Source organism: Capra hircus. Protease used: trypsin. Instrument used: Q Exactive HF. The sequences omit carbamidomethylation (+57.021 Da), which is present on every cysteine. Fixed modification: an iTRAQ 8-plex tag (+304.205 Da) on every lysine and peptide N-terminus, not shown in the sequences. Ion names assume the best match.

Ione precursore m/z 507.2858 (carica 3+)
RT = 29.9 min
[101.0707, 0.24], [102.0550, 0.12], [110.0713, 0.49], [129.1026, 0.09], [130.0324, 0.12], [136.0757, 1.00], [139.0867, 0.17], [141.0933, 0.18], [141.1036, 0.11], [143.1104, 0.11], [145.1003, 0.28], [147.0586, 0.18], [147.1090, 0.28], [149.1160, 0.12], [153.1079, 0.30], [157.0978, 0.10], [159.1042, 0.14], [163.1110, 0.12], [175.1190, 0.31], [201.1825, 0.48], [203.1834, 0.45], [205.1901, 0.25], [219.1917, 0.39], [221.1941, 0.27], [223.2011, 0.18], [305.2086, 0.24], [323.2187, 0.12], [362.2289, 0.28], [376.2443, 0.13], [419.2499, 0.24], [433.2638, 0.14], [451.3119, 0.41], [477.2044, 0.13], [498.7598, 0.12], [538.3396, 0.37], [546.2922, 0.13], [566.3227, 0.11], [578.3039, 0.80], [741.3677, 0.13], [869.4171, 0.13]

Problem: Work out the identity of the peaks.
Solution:
101.0707 imm Q
136.0757 imm Y
305.2086 intact tag
362.2289 b1+
451.3119 y1+
538.3396 y2+
578.3039 b3+
741.3677 b4+
869.4171 b5+

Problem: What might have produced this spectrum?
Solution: {"GTDYQLSK": 0.99}

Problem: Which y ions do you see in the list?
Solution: y1 and y2.

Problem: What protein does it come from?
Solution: Tyrosine--tRNA ligase (YARS1, A0A452EL91), residues 120 to 127 (shared; other genes: 1).